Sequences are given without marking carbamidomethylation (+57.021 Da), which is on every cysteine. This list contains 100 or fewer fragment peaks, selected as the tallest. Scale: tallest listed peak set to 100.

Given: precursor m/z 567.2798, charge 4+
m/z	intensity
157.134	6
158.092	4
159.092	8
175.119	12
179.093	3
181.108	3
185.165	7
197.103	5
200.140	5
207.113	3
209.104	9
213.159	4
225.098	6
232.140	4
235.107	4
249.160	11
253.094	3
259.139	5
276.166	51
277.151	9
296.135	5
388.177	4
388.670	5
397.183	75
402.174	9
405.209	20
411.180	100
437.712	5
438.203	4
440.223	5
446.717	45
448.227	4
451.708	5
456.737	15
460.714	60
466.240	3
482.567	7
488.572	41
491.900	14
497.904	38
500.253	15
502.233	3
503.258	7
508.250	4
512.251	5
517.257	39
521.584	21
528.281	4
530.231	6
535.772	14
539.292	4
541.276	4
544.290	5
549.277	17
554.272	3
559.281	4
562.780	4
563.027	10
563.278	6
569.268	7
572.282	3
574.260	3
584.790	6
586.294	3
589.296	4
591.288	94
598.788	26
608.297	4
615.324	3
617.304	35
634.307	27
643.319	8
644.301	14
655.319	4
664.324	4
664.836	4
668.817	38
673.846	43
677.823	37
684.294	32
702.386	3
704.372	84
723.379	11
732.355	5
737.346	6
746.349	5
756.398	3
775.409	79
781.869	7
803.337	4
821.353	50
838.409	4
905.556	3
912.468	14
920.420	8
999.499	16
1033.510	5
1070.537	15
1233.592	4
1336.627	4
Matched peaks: 411.180 b7++; 591.288 y4; 704.372 y5; 775.409 y6; 460.714 b8++; 276.166 y2; 821.353 b7; 673.846 y11++; 517.257 b9++; 668.817 b12-H2O++; 497.904 b13+++; 677.823 b12++; 617.304 y10++; 684.294 b6; 634.307 b11++; 598.788 b10++; 521.584 b14+++; 405.209 y3; 999.499 y8; 1070.537 y9; 456.737 y7++; 500.253 y8++; 535.772 y9++; 912.468 y7; 175.119 y1; 723.379 y12++; 563.027 prec-NH3++++; 209.104 int(HA); 402.174 b7-H2O++; 920.420 b8; 159.092 imm. W; 781.869 b14++; 185.165 int(VL-CO); 569.268 b5; 563.278 prec-NH3++++ isotope; 225.098 int(SH); 737.346 b13-H2O++; 746.349 b13++; 197.103 int(SH-CO); 451.708 b8-H2O++; 296.135 int(ASH); 1033.510 b9; 259.139 y2-NH3; 440.223 b4; 664.324 b17+++; 838.409 b15++; 528.281 y13+++; 213.159 int(VL); 803.337 b7-H2O; 508.250 b9-H2O++; 608.297 y10-H2O++; 562.780 prec-H2O++++; 1233.592 y10; 448.227 y7-NH3++; 664.836 y11-H2O++; 158.092 y1-NH3; 1336.627 b12-H2O; 541.276 a5; 559.281 b15+++; 235.107 int(YA); 574.260 y4-NH3; 181.108 int(HA-CO); 207.113 int(YA-CO); 253.094 int(DH)
Hits:
1. GPEREDHVLYASHALWETR: 99%
Elemental formula: C100H148N30O31 | Monoisotopic mass: 2265.0927 Da | Precursor error: -1.1 ppm | Bonds covered: 15 of 18 | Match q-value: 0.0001 | Source protein: Antibiotic biosynthesis monooxygenase (EHO51_17270, A0A3G8MAU1) | Residues: 43-61

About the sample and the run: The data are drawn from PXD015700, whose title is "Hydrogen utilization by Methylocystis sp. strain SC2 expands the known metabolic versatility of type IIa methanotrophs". Organism of origin: Methylocystis hydrogenophila. Sample conditions: strain: SC2; material: cells. Proteins were cut into peptides with trypsin. Run on Q Exactive.